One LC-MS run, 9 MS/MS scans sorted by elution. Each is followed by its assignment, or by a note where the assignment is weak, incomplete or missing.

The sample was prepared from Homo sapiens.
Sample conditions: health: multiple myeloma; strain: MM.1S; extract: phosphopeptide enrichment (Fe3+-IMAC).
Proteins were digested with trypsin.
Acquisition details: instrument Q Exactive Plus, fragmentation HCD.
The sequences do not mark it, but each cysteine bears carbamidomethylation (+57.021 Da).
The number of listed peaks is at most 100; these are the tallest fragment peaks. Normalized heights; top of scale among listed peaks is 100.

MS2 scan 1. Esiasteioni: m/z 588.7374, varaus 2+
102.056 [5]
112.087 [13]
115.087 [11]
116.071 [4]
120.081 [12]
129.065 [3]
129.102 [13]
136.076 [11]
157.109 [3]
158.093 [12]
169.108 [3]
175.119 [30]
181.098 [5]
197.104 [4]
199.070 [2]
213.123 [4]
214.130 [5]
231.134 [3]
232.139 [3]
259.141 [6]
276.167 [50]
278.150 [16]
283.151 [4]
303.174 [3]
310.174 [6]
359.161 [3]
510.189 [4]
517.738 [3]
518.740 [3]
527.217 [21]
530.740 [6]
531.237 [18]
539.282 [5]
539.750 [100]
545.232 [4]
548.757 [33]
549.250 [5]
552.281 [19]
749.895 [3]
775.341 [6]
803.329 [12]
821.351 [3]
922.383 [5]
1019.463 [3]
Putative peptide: RGS[Phospho]EDFETR
P(correct): 0.99
PTMs: phosphorylation on S3
Formula: C44H70N15O21P
Calculated monoisotopic mass: 1175.4608 Da
Precursor neutral mass: 1175.460 Da
Ions assigned:
102.06	imm. E
112.09	imm. R-NH3
120.08	imm. F
157.11	y1-H2O
158.09	y1-NH3
175.12	y1
197.10	b2-NH3
214.13	b2
259.14	y2-NH3
276.17	y2
283.15	b3-H3PO4
527.22	b5-H3PO4
539.75	prec-H3PO4^2+
552.28	y4
803.33	b7-H3PO4
922.38	y8-H3PO4

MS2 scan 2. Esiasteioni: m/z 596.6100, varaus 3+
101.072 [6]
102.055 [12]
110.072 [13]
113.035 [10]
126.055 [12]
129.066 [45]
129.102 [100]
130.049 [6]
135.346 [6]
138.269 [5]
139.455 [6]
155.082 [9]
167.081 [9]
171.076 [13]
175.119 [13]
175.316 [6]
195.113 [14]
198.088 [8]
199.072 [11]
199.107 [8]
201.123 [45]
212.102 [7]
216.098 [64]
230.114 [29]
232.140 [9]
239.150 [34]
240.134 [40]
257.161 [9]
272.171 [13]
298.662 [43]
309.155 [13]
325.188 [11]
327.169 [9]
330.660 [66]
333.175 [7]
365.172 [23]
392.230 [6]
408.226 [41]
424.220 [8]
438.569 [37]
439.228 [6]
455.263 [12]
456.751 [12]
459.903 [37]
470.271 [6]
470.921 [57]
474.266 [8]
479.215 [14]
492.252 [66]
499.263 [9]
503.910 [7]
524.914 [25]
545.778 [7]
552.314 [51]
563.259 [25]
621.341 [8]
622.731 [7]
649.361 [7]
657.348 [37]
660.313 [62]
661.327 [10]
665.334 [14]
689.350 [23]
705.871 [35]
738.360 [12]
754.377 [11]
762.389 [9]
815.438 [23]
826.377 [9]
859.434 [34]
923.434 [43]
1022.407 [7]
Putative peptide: TNPPTQKPPS[Phospho]PPM[Oxidation]SGR
P(correct): 0.99
PTMs: phosphorylation on S10 and oxidation on M13
Formula: C72H119N22O27PS
Calculated monoisotopic mass: 1786.8073 Da
Precursor neutral mass: 1786.808 Da
Ions assigned:
101.07	imm. Q
175.12	y1
198.09	b2-H2O
199.07	b2-NH3
216.10	b2
232.14	y2
298.66	y6-CH4SO^2+
309.16	internal NPP
330.66	y6^2+
365.17	y7-H3PO4^2+
424.22	b8-NH3^2+
455.26	internal PTQK
499.26	y5-CH4SO
524.91	y14^3+
552.31	internal PPTQK
563.26	y5
660.31	y6
689.35	y13-H3PO4^2+
923.43	y9-H3PO4

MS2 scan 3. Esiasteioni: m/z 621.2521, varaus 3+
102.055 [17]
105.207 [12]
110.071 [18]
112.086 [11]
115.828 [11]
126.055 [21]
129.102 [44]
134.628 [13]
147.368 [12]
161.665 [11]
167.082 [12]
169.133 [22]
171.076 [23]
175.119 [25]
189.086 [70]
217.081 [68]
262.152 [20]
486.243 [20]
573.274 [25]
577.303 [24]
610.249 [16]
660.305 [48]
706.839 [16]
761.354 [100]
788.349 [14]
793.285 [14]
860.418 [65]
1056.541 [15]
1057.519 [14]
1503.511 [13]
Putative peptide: SEASS[Phospho]S[Phospho]PPVVTSSSHSR
P(correct): 0.40
Competing matches: SEAS[Phospho]SS[Phospho]PPVVTSSSHSR - 0.40; SEAS[Phospho]S[Phospho]SPPVVTSSSHSR - 0.15
The doubt is over which residue is modified.
Precursor neutral mass: 1860.734 Da
Ions assigned, assuming the first:
102.06	imm. E
110.07	imm. H
112.09	imm. R-NH3
175.12	y1
189.09	a2
217.08	b2
262.15	y2
486.24	y4
573.27	y5
577.30	y11^2+
660.31	y6
761.35	y7
860.42	y8
1056.54	y10

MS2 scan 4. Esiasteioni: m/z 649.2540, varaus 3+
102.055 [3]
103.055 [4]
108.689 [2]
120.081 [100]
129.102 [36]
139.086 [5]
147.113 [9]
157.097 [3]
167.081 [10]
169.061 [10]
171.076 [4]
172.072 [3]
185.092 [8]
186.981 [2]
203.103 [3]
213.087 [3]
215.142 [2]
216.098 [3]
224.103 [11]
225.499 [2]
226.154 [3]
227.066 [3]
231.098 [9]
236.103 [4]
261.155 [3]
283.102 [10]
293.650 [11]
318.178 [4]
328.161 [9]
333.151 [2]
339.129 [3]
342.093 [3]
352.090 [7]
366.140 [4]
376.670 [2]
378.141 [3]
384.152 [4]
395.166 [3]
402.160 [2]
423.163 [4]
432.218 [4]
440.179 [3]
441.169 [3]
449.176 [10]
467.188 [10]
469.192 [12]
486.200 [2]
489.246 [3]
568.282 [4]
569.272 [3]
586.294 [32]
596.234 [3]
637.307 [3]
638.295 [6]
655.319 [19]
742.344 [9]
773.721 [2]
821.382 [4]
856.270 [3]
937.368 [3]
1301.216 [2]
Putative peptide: EGNTTEDDFPSS[Phospho]PGNGNK
P(correct): 0.98
PTMs: phosphorylation on S12
Formula: C75H113N22O37P
Calculated monoisotopic mass: 1944.7375 Da
Precursor neutral mass: 1944.740 Da
Ions assigned:
102.06	a1
120.08	imm. F
129.10	y1-H2O
147.11	y1
157.10	internal PS-CO
167.08	internal PS-H2O
169.06	b2-H2O
172.07	internal GN
185.09	internal PS
203.10	internal TT
213.09	internal TE-H2O
216.10	internal NT
231.10	internal TE
261.16	y2
283.10	b3-H2O
293.65	y6^2+
318.18	y3
328.16	y7-H3PO4^2+
352.09	internal PSS[Phospho]
384.15	b4-H2O
402.16	b4
432.22	y4
469.19	y9^2+
489.25	y5
569.27	y6-NH3
586.29	y6
655.32	y7-H3PO4
742.34	y8-H3PO4
937.37	y9

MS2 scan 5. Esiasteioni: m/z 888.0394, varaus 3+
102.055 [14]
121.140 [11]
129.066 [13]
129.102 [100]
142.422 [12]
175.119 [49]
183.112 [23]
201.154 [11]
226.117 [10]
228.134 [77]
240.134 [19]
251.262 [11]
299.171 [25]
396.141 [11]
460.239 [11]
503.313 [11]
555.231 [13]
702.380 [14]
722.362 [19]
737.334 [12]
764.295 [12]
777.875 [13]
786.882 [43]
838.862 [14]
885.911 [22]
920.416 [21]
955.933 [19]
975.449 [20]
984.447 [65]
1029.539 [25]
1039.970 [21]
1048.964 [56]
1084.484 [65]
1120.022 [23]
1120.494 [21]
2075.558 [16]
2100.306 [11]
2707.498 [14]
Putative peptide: GAVAAEGAS[Phospho]DT[Phospho]EREEPTESQGLAAR
P(correct): 0.90
PTMs: phosphorylation on S9 and phosphorylation on T11
Formula: C100H166N32O49P2
Calculated monoisotopic mass: 2661.0957 Da
Precursor neutral mass: 2661.096 Da
Ions assigned:
102.06	imm. E
129.07	b2
175.12	y1
228.13	b3
299.17	b4
722.36	y13^2+
777.88	y14-H2O^2+
786.88	y14^2+
885.91	y16-H3PO4^2+
1029.54	y10

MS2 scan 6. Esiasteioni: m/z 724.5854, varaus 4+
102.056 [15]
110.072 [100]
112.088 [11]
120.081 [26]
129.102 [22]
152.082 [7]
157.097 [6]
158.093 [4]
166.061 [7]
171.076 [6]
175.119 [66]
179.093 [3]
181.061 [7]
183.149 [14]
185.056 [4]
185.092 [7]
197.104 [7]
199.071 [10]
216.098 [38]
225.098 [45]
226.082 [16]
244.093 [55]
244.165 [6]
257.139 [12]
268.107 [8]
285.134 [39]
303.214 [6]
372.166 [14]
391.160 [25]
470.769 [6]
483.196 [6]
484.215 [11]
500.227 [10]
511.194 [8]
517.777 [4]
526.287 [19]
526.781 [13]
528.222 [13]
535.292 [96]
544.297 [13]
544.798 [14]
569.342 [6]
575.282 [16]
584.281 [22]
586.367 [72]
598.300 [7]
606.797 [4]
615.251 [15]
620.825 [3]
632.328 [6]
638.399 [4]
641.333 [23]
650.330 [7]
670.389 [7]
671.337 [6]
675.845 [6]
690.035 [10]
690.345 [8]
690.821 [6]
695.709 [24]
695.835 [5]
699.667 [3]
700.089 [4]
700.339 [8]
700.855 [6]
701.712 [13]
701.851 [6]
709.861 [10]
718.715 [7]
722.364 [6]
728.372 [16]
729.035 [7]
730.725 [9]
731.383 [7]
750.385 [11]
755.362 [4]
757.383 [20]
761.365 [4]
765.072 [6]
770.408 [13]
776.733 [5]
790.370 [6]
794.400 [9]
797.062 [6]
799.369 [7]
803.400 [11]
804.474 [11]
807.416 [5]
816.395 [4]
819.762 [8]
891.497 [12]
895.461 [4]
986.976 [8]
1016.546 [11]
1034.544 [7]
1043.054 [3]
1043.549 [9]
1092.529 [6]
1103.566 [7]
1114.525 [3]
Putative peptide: NEFHSPIGLTRPS[Phospho]PDERES[Phospho]PSVKR
P(correct): 0.85
Competing matches: NEFHSPIGLT[Phospho]RPSPDERES[Phospho]PSVKR - 0.15
The doubt is over which residue is modified.
PTMs: phosphorylation on S13 and phosphorylation on S19
Formula: C117H189N37O45P2
Calculated monoisotopic mass: 2894.3114 Da
Precursor neutral mass: 2894.312 Da
Ions assigned, assuming the first:
102.06	imm. E
110.07	imm. H
112.09	imm. R-NH3
120.08	imm. F
157.10	internal SP-CO
158.09	y1-NH3
175.12	y1
185.09	internal SP
197.10	internal HS-CO
216.10	a2
225.10	internal HS
226.08	b2-H2O
244.09	b2
257.14	internal FH-CO
285.13	internal FH
303.21	y2
372.17	internal FHS
391.16	b3
470.77	y8-H3PO4^2+
500.23	a4
511.19	b4-NH3
528.22	b4
535.29	y9-H3PO4^2+
569.34	y5-NH3
584.28	y9^2+
586.37	y5
615.25	b5
638.40	internal PIGLTR
641.33	y11-H3PO4^2+
700.09	prec-H3PO4^4+
700.34	prec-H3PO4^4+ M+1
709.86	b13-H3PO4^2+
986.98	y17-H3PO4^2+

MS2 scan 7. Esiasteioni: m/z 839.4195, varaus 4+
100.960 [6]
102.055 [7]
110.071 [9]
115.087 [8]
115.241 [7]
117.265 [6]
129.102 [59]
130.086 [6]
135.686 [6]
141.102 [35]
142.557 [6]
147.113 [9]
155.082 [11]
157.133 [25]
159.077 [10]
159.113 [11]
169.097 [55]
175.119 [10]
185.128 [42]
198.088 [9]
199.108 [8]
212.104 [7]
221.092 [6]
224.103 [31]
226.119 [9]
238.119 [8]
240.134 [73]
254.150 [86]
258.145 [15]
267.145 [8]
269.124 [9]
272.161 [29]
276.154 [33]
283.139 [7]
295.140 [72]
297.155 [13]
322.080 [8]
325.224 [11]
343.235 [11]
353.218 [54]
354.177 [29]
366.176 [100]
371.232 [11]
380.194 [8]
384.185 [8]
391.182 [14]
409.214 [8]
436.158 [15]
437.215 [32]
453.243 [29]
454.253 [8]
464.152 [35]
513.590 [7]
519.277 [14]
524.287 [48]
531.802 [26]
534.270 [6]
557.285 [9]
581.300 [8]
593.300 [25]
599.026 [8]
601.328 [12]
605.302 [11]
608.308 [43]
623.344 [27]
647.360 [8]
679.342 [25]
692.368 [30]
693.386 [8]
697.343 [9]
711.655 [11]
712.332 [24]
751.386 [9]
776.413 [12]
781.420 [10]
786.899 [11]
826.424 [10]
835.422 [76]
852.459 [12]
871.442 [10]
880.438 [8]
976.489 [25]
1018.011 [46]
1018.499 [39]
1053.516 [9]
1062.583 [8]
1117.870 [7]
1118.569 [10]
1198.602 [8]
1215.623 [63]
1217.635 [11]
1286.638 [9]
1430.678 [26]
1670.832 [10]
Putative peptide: LASVPAGGAVAVSAAPGS[Phospho]AAPAAGSAPAAAEEKKDEK
P(correct): 0.80
Competing matches: LASVPAGGAVAVS[Phospho]AAPGSAAPAAGSAPAAAEEKKDEK - 0.15
The doubt is over which residue is modified.
Precursor neutral mass: 3353.649 Da
Ions assigned, assuming the first:
102.06	imm. E
129.10	y1-H2O
130.09	y1-NH3
147.11	y1
157.13	a2
185.13	b2
226.12	internal PAG
240.13	internal AAP
254.15	b3-H2O
258.15	y2-H2O
272.16	b3
276.15	y2
283.14	internal PAGG
297.16	internal AAPG
322.08	internal PGS[Phospho]
343.24	a4
353.22	b4-H2O
354.18	internal PAGGA
371.23	b4
380.19	y6-NH3^2+
384.19	internal PAAGS
391.18	y3
453.24	internal PAGGAV
464.15	internal PGS[Phospho]AA
519.28	y4
557.29	y17^3+
608.31	y11^2+
647.36	y5
711.66	y22^3+
751.39	y15^2+
776.41	y6
786.90	y16^2+
826.42	y17-H2O^2+
835.42	y17^2+
976.49	y8
1018.01	y22-H3PO4^2+
1053.52	y23-H3PO4^2+
1062.58	b13-H2O
1118.57	y10
1198.60	y11-NH3
1215.62	y11
1217.64	y27-H3PO4^2+
1286.64	y12

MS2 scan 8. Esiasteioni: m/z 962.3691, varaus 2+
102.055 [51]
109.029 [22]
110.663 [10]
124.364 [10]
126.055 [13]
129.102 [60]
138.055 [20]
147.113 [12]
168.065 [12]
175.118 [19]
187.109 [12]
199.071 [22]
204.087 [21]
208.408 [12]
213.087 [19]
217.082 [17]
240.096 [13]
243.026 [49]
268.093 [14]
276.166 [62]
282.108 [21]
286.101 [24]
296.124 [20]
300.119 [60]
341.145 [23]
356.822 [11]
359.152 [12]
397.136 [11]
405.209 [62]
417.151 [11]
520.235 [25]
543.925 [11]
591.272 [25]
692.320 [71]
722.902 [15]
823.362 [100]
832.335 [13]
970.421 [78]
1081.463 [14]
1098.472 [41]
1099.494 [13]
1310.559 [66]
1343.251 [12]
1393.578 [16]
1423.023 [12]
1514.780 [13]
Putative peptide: ESSET[Phospho]PDQFMTADETR
P(correct): 0.85
Competing matches: ESS[Phospho]ETPDQFMTADETR - 0.10
The doubt is over which residue is modified.
PTMs: phosphorylation on T5
Formula: C74H115N20O36PS
Calculated monoisotopic mass: 1922.7241 Da
Precursor neutral mass: 1922.724 Da
Ions assigned, assuming the first:
102.06	a1
175.12	y1
199.07	b2-H2O
213.09	internal PD
217.08	b2
276.17	y2
286.10	b3-H2O
341.15	internal PDQ
405.21	y3
520.24	y4
591.27	y5
692.32	y6
823.36	y7
970.42	y8
1081.46	y9-NH3
1098.47	y9
1310.56	y11

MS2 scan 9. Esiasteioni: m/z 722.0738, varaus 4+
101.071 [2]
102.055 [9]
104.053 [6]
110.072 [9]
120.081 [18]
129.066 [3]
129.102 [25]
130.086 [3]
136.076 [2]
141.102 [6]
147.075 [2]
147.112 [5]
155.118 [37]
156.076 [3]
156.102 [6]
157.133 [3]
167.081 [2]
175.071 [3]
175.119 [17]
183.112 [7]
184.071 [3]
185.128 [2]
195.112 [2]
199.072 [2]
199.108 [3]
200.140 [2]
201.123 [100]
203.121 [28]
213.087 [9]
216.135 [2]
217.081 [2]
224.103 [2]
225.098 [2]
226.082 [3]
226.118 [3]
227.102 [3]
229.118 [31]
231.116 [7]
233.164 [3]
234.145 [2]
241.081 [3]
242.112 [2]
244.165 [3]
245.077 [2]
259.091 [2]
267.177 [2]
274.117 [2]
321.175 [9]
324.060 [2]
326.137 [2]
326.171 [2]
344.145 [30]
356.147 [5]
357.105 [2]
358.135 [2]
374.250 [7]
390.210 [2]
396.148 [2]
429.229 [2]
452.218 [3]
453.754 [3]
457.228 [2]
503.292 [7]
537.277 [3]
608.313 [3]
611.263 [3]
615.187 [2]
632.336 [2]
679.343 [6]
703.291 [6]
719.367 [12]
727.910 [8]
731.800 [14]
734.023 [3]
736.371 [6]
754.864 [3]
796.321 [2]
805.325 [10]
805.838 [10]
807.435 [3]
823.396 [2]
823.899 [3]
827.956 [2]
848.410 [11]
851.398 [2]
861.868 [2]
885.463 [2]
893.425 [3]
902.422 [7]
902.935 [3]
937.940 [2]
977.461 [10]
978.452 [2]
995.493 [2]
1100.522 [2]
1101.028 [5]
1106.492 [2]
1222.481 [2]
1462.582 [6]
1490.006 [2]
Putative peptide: VMSS[Phospho]SNPDLAGTHSAADEEVKNIMSSK
P(correct): 0.35
Competing matches: VMS[Phospho]SSNPDLAGTHSAADEEVKNIMSSK - 0.30; VMSSS[Phospho]NPDLAGTHSAADEEVKNIMSSK - 0.30
The doubt is over which residue is modified.
Precursor neutral mass: 2884.266 Da
Ions assigned, assuming the first:
102.06	imm. E
104.05	imm. M
110.07	imm. H
129.10	y1-H2O
130.09	y1-NH3
147.11	y1
203.12	a2
216.14	y2-H2O
231.12	b2
234.15	y2
321.18	y3
452.22	y4
453.75	y8^2+
679.34	y6
734.02	y21^3+
754.86	y14^2+
807.44	y7
823.40	y15^2+
823.90	y15^2+ M+1
893.43	y17-H2O^2+
902.42	y17^2+
937.94	y18^2+
1100.52	y21^2+
1101.03	y21^2+ M+1
1222.48	b12-H2O